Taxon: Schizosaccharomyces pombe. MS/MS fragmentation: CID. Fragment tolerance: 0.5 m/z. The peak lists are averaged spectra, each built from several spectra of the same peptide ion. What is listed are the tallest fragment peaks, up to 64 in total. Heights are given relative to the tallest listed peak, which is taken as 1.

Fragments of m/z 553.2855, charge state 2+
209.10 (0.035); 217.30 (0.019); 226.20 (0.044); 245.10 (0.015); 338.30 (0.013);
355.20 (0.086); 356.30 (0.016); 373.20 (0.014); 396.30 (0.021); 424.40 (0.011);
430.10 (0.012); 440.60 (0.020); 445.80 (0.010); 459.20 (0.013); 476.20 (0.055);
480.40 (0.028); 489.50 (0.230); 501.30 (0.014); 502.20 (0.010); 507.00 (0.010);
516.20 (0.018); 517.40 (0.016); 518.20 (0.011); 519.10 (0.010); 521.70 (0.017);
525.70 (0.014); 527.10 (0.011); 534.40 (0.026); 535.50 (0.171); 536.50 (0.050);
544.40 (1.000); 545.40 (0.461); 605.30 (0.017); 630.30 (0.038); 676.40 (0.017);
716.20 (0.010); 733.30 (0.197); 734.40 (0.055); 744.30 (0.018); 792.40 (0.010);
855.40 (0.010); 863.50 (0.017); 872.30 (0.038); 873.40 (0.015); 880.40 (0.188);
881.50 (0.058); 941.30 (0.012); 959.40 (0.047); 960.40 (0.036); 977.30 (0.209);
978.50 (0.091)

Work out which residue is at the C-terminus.
K = lysine.

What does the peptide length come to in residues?
Residues: 10.

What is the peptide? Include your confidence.
KPFGAENQSK (0.99)

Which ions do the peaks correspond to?
476.20	y4
733.30	y7 +GAE
880.40	y8 +F
977.30	y9 +P
489.50	y9²⁺
226.20	b2 +KP
630.30	b6
872.30	b8 +NQ
209.10	b2-NH3
355.20	b3-H2O
544.40	parent-H2O²⁺
356.30	b3-H2O isotope
734.40	y7 isotope
873.40	b8 isotope
881.50	y8 isotope